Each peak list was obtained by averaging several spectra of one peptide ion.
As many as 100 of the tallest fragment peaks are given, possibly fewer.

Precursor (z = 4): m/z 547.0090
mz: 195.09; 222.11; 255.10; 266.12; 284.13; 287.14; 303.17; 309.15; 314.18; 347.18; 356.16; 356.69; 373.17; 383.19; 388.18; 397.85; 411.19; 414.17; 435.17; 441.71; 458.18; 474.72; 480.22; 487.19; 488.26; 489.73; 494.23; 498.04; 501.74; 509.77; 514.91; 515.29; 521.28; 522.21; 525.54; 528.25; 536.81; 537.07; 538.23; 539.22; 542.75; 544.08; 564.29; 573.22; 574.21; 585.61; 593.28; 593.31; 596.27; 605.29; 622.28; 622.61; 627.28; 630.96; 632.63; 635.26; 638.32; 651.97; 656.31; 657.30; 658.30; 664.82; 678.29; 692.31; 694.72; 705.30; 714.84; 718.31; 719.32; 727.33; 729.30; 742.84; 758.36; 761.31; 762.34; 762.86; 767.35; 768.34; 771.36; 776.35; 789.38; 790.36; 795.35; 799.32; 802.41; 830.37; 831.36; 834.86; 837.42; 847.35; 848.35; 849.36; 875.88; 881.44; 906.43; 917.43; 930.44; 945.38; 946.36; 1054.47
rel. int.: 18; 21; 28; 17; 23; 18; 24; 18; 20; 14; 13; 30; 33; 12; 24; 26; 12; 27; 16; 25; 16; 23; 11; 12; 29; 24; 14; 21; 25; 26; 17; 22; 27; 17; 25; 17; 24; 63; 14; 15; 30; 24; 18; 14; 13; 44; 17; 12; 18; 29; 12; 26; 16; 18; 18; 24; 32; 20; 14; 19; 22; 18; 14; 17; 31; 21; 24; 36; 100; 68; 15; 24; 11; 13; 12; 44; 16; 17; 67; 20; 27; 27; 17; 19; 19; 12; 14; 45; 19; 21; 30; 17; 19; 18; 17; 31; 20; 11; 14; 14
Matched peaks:
771.36: y13^2+
585.61: y16^3+
762.86: y13-NH3^2+
638.32: y18^3+
917.43: y7
542.75: prec-NH3^4+
255.10: b4-H2O
789.38: y6
397.85: y9^3+
303.17: y2
742.84: y12^2+
705.30: y11-H2O^2+
657.30: y19^3+
875.88: b19-NH3^2+
664.82: y10^2+
596.27: y9^2+
692.31: y5
906.43: y17^2+
656.31: y10-NH3^2+
538.23: y4-NH3
1054.47: y8
356.16: b5-H2O
762.34: y13-H2O^2+
758.36: b11
Matches:
* GGTGTGGGVGGVHHHQPHHDQR (99%)
Chemical formula: C89H133N37O29
Monoisotopic mass: 2184.0070 Da
Share of listed intensity explained: 26%
Bond coverage: 14 of 21

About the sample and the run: The material is from Zea mays. Spectra were acquired by CID fragmentation.